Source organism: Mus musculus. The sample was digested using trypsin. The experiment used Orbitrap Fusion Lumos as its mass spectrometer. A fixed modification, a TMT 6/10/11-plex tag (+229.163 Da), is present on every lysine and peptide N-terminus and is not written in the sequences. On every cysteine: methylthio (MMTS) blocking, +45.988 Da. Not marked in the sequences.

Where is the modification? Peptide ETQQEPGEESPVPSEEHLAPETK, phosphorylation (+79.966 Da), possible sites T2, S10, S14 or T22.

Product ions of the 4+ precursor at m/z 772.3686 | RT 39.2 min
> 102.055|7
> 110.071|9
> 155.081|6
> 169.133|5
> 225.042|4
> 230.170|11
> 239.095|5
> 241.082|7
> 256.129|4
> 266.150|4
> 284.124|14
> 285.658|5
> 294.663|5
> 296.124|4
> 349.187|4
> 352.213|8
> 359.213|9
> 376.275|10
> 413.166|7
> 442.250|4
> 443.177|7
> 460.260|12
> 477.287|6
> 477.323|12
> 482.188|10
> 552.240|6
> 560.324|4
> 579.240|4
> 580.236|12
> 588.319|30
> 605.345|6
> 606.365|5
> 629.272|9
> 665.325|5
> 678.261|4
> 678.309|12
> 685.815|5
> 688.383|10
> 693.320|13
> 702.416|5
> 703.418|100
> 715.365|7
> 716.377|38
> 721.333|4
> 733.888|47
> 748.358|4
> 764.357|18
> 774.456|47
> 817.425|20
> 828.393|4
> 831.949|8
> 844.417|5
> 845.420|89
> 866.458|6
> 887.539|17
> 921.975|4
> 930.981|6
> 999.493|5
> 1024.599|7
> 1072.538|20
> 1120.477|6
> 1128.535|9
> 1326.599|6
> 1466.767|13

A fit to y11 2+ at 733.888, y13 2+ at 831.949 and y11 at 1466.767 is obtained with S10 and not with S14. Placement on S10 fits b3 at 588.319, b4 at 716.377 and b5 at 845.420; placement on T2 does not. Supporting ion data: y4 at 703.418, y11 2+ at 733.888 and y5 at 774.456. Fit: S10, not T22. The modified residue is S10: ETQQEPGEES[Phospho]PVPSEEHLAPETK.

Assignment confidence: 0.99
Peaks accounted for: 102.055 (imm E), 110.071 (imm H), 155.081 (PG internal), 230.170 (whole tag), 284.124 (EPG internal), 352.213 (y4 2+), 359.213 (b1), 376.275 (y1), 413.166 (EPGE internal), 442.250 (b2-H2O), 443.177 (PSEE internal), 460.260 (b2), 477.323 (y2), 560.324 (a3), 580.236 (PSEEH internal), 588.319 (b3), 606.365 (y3), 688.383 (a4), 693.320 (PSEEHL internal), 703.418 (y4), 716.377 (b4), 733.888 (y11 2+), 774.456 (y5), 817.425 (a5), 828.393 (b5-NH3), 831.949 (y13 2+), 845.420 (b5), 866.458 (y14-H3PO4 2+), 887.539 (y6), 930.981 (y15-H3PO4 2+), 999.493 (b7), 1024.599 (y7), 1072.538 (y18-H3PO4 2+), 1128.535 (b8), 1326.599 (b10-H3PO4), 1466.767 (y11)